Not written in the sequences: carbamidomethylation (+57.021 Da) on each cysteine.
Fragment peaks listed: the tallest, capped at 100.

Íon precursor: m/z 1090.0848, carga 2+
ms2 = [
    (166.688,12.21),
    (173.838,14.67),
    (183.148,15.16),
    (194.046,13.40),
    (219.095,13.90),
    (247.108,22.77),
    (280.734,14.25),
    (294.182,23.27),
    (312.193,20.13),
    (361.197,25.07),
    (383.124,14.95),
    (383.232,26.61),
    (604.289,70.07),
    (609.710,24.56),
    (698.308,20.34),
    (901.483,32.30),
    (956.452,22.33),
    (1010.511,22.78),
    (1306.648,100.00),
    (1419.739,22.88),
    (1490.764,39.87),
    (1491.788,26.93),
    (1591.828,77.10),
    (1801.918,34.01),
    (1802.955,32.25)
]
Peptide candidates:
#1 YTLPLTAINQFLTVGGEWR	0.90
Formula: C102H155N25O28 | Matched intensity: 63% | Backbone bonds with an ion: 7 of 18 | Protein match: Colicin I receptor (cirA, P17315) | Protein's organism: Escherichia coli
Ion assignments: y2 (361.197) | y5 (604.289) | y11 (1306.648) | y12 (1419.739) | y13 (1490.764) | y14 (1591.828) | y16^2 (901.483) | b2-H2O (247.108) | b17-NH3 (1801.918) | int TLP-H2O (294.182) | int TLP (312.193)

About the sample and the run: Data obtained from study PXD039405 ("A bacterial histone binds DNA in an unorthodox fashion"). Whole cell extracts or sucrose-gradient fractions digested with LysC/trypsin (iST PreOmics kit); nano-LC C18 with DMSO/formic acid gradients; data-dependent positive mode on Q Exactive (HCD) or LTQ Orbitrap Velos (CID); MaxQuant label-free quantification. The peptides result from digestion with trypsin. The spectra were recorded with HCD fragmentation.